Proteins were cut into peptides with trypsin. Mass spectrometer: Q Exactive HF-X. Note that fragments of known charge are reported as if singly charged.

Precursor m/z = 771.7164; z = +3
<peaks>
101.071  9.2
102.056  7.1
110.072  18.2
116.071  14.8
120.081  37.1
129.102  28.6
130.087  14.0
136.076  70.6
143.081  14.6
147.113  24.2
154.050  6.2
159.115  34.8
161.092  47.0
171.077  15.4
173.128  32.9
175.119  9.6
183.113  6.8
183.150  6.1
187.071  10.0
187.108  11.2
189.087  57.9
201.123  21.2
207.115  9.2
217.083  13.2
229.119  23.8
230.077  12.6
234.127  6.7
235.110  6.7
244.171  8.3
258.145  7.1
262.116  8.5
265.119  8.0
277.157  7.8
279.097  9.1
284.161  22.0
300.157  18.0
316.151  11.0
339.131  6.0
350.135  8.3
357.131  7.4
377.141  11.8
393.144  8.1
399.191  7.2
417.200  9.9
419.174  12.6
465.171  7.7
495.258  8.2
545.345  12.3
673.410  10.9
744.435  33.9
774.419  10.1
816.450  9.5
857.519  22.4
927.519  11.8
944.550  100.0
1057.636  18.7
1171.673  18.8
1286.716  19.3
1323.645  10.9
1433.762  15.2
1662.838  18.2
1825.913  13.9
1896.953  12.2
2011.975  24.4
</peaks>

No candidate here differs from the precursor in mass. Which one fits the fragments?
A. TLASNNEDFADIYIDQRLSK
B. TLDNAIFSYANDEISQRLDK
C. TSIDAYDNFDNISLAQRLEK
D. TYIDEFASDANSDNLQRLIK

Option: C; peptide: TSIDAYDNFDNISLAQRLEK.

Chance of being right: 0.99
Matched peaks:
147.11 y1
545.35 y4
673.41 y5
744.44 y6
857.52 y7
944.55 y8
1057.64 y9
1171.67 y10
1286.72 y11
1433.76 y12
774.42 y13++
1662.84 y14
1825.91 y15
1896.95 y16
2011.98 y17
189.09 b2
417.20 b4
129.10 y1-H2O
130.09 y1-NH3
258.15 y2-H2O
927.52 y8-NH3
171.08 b2-H2O
284.16 b3-H2O
399.19 b4-H2O
161.09 a2
173.13 int. SI-CO
183.11 int. SI-H2O
187.07 int. DA
201.12 int. SI
207.12 int. AY-CO
229.12 int. ID
230.08 int. DN
235.11 int. AY
279.10 int. YD
300.16 int. IDA
316.15 int. SID
350.14 int. DAY
393.14 int. YDN
101.07 immonium Q
102.06 immonium E
120.08 immonium F
136.08 immonium Y